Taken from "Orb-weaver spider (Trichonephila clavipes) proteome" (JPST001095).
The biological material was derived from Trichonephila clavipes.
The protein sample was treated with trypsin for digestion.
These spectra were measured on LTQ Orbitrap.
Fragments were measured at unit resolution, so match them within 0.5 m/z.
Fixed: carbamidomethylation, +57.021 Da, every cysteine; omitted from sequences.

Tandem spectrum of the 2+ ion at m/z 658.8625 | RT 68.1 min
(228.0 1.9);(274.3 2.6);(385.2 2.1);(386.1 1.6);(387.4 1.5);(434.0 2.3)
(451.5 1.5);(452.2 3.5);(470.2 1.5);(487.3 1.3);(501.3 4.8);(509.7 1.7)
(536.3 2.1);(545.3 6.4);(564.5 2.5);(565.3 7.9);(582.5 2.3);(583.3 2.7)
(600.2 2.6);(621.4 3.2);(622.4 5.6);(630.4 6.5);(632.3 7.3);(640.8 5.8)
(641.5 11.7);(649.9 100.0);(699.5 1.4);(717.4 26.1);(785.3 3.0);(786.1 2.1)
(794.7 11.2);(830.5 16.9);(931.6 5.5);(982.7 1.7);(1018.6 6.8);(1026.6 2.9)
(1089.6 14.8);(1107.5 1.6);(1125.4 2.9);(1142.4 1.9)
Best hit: QVASTLSENLVR (prob. 0.99)
Calculated mass: 1315.7096 Da
Intensity explained: 69%
Cleavages seen: 8 of 11
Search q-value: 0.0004
Taxon: Trichonephila clavipes
Observed mass: 1315.710 Da
Residues whose order the peaks leave open: Q1-V2, N9-L10, V11-R12
What each peak is:
mz,ion
274.3,y2 +VR
501.3,y4 +NL
630.4,y5 +E
717.4,y6 +S
830.5,y7 +L
931.6,y8 +T
1018.6,y9 +S
1089.6,y10 +A
545.3,y10^2
487.3,b5
600.2,b6 +L
536.3,y10-H2O^2
583.3,b6-NH3
1026.6,b10-NH3
649.9,precursor-H2O^2